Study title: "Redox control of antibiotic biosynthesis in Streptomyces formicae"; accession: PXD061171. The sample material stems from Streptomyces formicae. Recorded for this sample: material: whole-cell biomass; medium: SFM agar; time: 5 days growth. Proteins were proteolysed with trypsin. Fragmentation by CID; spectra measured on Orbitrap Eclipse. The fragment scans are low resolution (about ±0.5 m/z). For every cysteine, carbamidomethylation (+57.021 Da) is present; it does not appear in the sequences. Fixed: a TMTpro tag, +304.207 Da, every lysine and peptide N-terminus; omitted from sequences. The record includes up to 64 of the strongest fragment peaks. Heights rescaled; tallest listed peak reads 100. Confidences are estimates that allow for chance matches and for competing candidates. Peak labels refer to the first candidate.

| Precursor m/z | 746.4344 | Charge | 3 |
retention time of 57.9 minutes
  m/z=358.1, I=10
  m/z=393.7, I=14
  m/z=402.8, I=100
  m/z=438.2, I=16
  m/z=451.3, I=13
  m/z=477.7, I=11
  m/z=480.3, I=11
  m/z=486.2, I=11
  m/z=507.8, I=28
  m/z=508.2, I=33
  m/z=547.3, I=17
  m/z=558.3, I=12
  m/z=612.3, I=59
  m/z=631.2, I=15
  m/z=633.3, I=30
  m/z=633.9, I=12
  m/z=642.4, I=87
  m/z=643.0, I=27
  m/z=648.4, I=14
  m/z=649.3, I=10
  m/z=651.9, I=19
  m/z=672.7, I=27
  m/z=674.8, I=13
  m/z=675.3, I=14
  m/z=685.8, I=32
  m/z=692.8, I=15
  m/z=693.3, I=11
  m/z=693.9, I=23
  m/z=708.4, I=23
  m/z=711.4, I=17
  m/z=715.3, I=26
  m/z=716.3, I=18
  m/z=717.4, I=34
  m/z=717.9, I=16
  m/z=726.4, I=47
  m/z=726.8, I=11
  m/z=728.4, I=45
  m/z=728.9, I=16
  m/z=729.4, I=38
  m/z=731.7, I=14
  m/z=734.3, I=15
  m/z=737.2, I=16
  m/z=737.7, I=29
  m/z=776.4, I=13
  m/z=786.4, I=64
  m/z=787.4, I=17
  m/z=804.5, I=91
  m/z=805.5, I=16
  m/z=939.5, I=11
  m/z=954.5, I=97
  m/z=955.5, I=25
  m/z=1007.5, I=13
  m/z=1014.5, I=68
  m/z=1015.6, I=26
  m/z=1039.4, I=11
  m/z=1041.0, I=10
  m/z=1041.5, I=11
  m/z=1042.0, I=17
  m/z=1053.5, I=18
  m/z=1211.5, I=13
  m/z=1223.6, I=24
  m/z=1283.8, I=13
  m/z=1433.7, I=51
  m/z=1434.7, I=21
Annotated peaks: [(402.8, "y5²⁺"), (451.3, "y1"), (477.7, "b9²⁺"), (507.8, "y7²⁺"), (508.2, "y2"), (547.3, "b4"), (558.3, "y8²⁺"), (612.3, "b12²⁺"), (633.3, "y10-H2O²⁺"), (642.4, "y10²⁺"), (651.9, "b13-H2O²⁺"), (708.4, "b14-H2O²⁺"), (715.3, "b6"), (717.4, "b14²⁺"), (726.4, "y12²⁺"), (786.4, "b7"), (804.5, "y5"), (805.5, "y5 M+1"), (954.5, "b9"), (955.5, "b9 M+1"), (1014.5, "y7"), (1015.6, "y7 M+1"), (1223.6, "b12"), (1283.8, "y10"), (1433.7, "b14"), (1434.7, "b14 M+1")]
Sequences that fit:
  GGAGPAAPAPATPIPAQGK - 0.99
Theoretical neutral mass: 2236.2825 Da
Intensity explained: 62%
Bonds covered: 9 of 18
Source protein: Diaminobutyrate--2-oxoglutarate transaminase (KY5_5926, A0A291QHI8)
Protein positions: 403-421
Species: Streptomyces formicae